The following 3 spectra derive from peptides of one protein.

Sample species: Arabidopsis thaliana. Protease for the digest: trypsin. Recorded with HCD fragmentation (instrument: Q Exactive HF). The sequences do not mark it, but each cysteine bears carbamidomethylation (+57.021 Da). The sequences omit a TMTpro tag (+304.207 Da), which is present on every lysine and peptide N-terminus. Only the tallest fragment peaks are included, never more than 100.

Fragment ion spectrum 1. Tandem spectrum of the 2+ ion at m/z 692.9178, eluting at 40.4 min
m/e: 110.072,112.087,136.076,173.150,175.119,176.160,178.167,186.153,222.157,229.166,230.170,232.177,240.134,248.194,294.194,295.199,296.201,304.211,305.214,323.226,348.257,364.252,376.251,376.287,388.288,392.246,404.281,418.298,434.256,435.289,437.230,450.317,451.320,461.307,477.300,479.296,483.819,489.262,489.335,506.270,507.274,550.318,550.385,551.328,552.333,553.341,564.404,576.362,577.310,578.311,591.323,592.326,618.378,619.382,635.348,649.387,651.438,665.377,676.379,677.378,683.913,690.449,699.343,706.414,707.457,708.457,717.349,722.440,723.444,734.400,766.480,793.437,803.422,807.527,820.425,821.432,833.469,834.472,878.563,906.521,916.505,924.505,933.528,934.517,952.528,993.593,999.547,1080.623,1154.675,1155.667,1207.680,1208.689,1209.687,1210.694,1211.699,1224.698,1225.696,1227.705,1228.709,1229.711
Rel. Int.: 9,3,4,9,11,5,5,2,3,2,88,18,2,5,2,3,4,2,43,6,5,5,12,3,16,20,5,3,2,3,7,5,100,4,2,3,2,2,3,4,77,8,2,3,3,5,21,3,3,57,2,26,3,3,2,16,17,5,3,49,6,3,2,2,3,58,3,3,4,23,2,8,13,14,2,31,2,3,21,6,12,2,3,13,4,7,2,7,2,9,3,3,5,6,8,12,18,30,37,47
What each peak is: 305.214 = tag ion; 364.252 = a(1); 392.246 = b(1); 451.320 = y(1); 489.262 = b(2)-H2O; 507.274 = b(2); 550.318 = a(3); 564.404 = y(2); 578.311 = b(3); 649.387 = a(4); 651.438 = y(3); 677.378 = b(4); 683.913 = precursor-H2O++; 690.449 = y(4)-H2O; 708.457 = y(4); 734.400 = b(5); 793.437 = a(6); 803.422 = b(6)-H2O; 807.527 = y(5); 821.432 = b(6); 878.563 = y(6); 906.521 = a(7); 916.505 = b(7)-H2O; 934.517 = b(7); 993.593 = y(7)
Possible identities:
1) SDAVGSIK | 0.99

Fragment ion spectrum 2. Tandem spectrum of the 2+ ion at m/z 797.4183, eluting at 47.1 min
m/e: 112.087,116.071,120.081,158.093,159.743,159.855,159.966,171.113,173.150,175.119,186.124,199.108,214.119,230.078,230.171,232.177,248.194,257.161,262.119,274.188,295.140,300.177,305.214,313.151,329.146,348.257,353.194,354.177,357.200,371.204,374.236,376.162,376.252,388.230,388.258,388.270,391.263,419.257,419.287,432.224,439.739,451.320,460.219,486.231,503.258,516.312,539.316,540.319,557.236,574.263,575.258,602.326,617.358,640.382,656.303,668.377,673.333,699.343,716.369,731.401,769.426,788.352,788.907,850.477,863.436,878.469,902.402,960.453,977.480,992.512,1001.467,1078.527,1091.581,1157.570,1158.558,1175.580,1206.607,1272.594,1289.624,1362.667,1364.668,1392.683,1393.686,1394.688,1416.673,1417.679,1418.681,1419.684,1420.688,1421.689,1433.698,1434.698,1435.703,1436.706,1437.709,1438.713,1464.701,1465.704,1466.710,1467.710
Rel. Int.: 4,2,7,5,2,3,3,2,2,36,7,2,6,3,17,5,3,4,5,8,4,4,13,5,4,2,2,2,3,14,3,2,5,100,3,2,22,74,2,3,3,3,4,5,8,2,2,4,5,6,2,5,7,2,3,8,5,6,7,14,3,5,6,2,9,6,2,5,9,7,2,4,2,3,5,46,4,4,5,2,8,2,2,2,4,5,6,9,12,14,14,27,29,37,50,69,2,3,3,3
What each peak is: 112.087 = imm. R-NH3; 120.081 = imm. F; 158.093 = y(1)-NH3; 171.113 = int. PT-CO; 175.119 = y(1); 186.124 = int. NV-CO; 199.108 = int. PT; 214.119 = int. NV; 230.078 = int. DN; 257.161 = y(2)-NH3; 262.119 = int. NF; 274.188 = y(2); 295.140 = int. PTN-H2O; 305.214 = tag ion; 313.151 = int. PTN; 329.146 = int. NVD; 371.204 = y(3)-NH3; 376.162 = int. NFN; 388.230 = y(3); 391.263 = a(1); 419.257 = b(1); 432.224 = y(7)++; 460.219 = int. PTNF; 486.231 = y(4)-NH3; 503.258 = y(4); 516.312 = b(2); 574.263 = int. PTNFN; 602.326 = y(5); 617.358 = b(3); 673.333 = int. PTNFNV; 699.343 = y(6)-NH3; 716.369 = y(6); 731.401 = b(4); 788.907 = precursor-NH3++; 850.477 = a(5); 863.436 = y(7); 878.469 = b(5); 960.453 = y(8)-NH3; 977.480 = y(8); 992.512 = b(6); 1078.527 = y(9); 1091.581 = b(7); 1157.570 = y(10)-H2O; 1158.558 = y(10)-NH3; 1175.580 = y(10); 1206.607 = b(8)
Possible identities:
1) NPTNFNVDNVR | 0.99

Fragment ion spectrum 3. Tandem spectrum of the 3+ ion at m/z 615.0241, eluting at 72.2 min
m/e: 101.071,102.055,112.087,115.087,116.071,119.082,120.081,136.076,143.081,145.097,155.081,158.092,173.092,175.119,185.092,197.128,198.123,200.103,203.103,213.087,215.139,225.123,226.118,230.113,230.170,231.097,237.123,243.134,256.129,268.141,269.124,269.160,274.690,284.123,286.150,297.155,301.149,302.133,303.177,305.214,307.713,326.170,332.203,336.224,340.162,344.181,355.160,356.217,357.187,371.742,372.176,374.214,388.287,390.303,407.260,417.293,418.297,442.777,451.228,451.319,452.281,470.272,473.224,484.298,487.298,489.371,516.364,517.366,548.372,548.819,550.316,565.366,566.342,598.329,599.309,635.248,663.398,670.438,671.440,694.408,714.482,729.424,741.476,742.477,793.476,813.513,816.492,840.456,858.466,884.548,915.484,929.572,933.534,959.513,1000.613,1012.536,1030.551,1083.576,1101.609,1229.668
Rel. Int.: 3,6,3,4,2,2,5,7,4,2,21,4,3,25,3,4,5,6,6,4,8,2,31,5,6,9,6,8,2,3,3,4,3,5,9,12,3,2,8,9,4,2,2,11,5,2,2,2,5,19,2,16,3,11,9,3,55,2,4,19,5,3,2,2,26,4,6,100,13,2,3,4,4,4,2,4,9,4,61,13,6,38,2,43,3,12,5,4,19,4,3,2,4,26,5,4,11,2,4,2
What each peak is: 101.071 = imm. Q; 102.055 = imm. E; 112.087 = imm. R-NH3; 115.087 = int. AA-CO; 143.081 = int. AA; 145.097 = int. AT-CO; 155.081 = int. PG; 158.092 = y(1)-NH3; 173.092 = int. AT; 175.119 = y(1); 197.128 = int. VP; 200.103 = int. AQ; 203.103 = int. TE-CO; 213.087 = int. TE-H2O; 215.139 = int. EI-CO; 225.123 = int. EI-H2O; 226.118 = int. PGA; 231.097 = int. TE; 243.134 = int. EI; 284.123 = int. ATE-H2O; 286.150 = y(2)-NH3; 297.155 = int. PGAA; 302.133 = int. ATE; 303.177 = y(2); 305.214 = tag ion; 326.170 = int. TEI-H2O; 344.181 = int. TEI; 356.217 = int. IEL; 357.187 = y(3)-NH3; 372.176 = int. EIE; 374.214 = y(3); 390.303 = a(1); 418.297 = b(1); 470.272 = y(4)-NH3; 473.224 = int. TEIE; 487.298 = y(4); 489.371 = a(2); 517.366 = b(2); 598.329 = y(5)-H2O; 599.309 = y(5)-NH3; 671.440 = b(4); 714.482 = a(5); 729.424 = y(6); 742.477 = b(5); 813.513 = b(6); 840.456 = y(7)-H2O; 858.466 = y(7); 884.548 = b(7); 959.513 = y(8); 1012.536 = y(9)-H2O; 1030.551 = y(9); 1083.576 = y(10)-H2O
Possible identities:
1) IVPGAAATEIELAQR | 0.99

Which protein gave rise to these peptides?
T-complex protein 1 subunit theta (CCT8, Q94K05).

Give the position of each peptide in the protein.
NPTNFNVDNVR (196-206), SDAVGSIK (228-235), IVPGAAATEIELAQR (411-425).

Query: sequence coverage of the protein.
covered=34; length=549 residues; coverage=6%